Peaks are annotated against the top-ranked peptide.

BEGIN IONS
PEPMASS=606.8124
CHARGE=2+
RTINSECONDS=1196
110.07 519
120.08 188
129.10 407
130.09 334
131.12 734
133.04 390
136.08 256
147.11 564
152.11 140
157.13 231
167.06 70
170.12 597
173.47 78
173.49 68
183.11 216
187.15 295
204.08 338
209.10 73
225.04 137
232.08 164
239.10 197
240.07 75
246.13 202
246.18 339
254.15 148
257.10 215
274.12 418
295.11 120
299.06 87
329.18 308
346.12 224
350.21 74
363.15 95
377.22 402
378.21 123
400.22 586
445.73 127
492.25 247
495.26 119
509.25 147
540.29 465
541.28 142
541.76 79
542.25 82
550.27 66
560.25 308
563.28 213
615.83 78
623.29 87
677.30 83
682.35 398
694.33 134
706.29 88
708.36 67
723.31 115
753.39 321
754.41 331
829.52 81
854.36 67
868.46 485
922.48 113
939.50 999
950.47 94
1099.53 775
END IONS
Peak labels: {"y1": 147.11, "y2": 246.18, "y3": 377.22, "y4": 540.29, "y6": 868.46, "y7": 939.50, "y8": 1099.53, "y8²⁺": 550.27, "b2": 274.12, "y1-H2O": 129.10, "y1-NH3": 130.09, "a2": 246.13, "internal C[+57.0215]AN": 346.12, "internal ANK[+86.0368]": 400.22, "internal NK[+86.0368]Y": 492.25, "internal K[+86.0368]YM": 509.25, "internal C[+57.0215]ANK[+86.0368]": 560.25, "internal ANK[+86.0368]Y": 563.28, "internal NK[+86.0368]YM": 623.29, "imm. C(cam)": 133.04, "imm. Y": 136.08}
Ranking:
1. IC[+57.0215]ANK[+86.0368]YMVK [90%]
Modifications: carbamidomethylation on C2 and hydroxyisobutyrylation on K5 | Theoretical neutral mass: 1211.6043 Da | Cleavages seen: 7 of 8 | Observed mass: 1211.610 Da

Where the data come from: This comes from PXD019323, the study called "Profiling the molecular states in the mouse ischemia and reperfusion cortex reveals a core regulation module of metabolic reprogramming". The sample was obtained from Mus musculus. Peptides were generated by digestion with trypsin. For these measurements the instrument was Q Exactive Plus and fragmentation was done by HCD.